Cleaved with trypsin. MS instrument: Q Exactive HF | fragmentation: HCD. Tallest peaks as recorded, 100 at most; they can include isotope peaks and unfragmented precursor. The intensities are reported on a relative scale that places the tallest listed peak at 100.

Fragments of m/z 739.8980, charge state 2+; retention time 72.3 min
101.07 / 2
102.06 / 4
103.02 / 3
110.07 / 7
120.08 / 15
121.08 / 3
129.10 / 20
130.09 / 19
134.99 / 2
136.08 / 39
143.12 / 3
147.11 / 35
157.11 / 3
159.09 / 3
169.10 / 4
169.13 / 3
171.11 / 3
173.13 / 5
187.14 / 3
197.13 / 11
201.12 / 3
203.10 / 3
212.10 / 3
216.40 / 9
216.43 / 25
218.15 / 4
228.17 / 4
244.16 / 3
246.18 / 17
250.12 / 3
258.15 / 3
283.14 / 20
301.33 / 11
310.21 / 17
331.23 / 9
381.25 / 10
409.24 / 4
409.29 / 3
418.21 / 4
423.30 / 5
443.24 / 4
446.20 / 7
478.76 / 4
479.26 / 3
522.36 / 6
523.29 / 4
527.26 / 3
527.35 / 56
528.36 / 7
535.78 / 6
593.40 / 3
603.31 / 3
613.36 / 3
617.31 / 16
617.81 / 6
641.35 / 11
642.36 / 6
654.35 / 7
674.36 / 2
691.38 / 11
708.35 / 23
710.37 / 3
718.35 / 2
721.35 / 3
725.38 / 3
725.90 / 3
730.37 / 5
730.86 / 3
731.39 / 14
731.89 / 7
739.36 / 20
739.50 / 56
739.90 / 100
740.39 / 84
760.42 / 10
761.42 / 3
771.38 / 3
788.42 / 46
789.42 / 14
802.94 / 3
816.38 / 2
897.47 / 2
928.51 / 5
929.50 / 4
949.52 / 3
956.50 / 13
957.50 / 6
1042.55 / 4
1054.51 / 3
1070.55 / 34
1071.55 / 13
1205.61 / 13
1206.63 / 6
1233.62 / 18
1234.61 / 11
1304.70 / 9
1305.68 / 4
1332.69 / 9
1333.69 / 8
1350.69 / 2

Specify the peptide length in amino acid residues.
The peptide has 12 residues.

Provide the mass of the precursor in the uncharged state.
Multiplying (m/z − 1.00728) by 2 gives a neutral mass of 1477.781 Da.

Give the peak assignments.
{"147.11": "y1", "246.18": "y2", "523.29": "y4", "691.38": "y6", "641.35": "b5", "788.42": "b6", "443.24": "b7^2", "956.50": "b8", "478.76": "b8^2", "1070.55": "b9", "535.78": "b9^2", "1233.62": "b10", "617.31": "b10^2", "1332.69": "b11", "129.10": "y1-18", "130.09": "y1-17", "228.17": "y2-18", "674.36": "y6-17", "1305.68": "y11-17", "771.38": "b6-17", "527.26": "b9-17^2", "613.36": "a5", "760.42": "a6", "928.51": "a8", "1042.55": "a9", "731.39": "precursor-17^2", "739.90": "precursor^2", "143.12": "int(IG-28)", "169.10": "int(PA)", "171.11": "int(IG)", "283.14": "int(PAN)", "446.20": "int(PANY)", "101.07": "immonium Q", "120.08": "immonium F", "136.08": "immonium Y", "159.09": "immonium W", "121.08": "immonium F 13C", "479.26": "b8^2 13C", "617.81": "b10^2 13C", "642.36": "b5 13C", "731.89": "precursor-17^2 13C", "740.39": "precursor^2 13C", "761.42": "a6 13C", "789.42": "b6 13C", "957.50": "b8 13C", "1071.55": "b9 13C", "1333.69": "b11 13C"}

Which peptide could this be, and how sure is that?
RQIGWFPANYVK
Probability correct: 99%

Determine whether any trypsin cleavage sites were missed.
1, C-terminal to R1.